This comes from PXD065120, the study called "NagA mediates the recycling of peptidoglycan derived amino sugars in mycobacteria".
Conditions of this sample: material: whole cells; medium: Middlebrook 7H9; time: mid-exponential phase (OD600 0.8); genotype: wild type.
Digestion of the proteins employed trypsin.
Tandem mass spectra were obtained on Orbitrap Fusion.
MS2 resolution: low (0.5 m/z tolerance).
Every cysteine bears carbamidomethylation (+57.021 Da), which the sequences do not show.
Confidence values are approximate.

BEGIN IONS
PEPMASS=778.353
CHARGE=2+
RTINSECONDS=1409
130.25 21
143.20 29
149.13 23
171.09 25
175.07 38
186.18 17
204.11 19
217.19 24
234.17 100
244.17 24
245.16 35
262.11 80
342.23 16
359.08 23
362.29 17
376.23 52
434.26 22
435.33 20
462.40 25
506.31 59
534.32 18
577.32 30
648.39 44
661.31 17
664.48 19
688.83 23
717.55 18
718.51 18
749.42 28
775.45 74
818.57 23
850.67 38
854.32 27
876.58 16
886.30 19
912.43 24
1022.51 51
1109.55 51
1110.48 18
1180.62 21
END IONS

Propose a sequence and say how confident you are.
* NFNASGDTTAAGSGTGK, probability 0.99

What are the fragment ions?
a2 at 234.17, b2 at 262.11, y6 at 506.31, b3 at 376.23, y13 at 1109.55, y12 at 1022.51, y8 at 648.39, y10 at 850.67, b2-NH3 at 245.16, y7 at 577.32, y9 at 749.42, b2-H2O at 244.17, b3-NH3 at 359.08, y14 at 1180.62, y2 at 204.11, b5 at 534.32, y13 13C at 1110.48, y2-H2O at 186.18, y4 at 362.29

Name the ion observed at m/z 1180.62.
The ion at m/z 1180.62 is y14, corresponding to the last 14 residues (ASGDTTAAGSGTGK), charge 1+.

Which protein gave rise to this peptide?
Nuclease (MSMEI_0363, I7G300), residues 63 to 79.

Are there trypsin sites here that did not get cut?
Count: 0.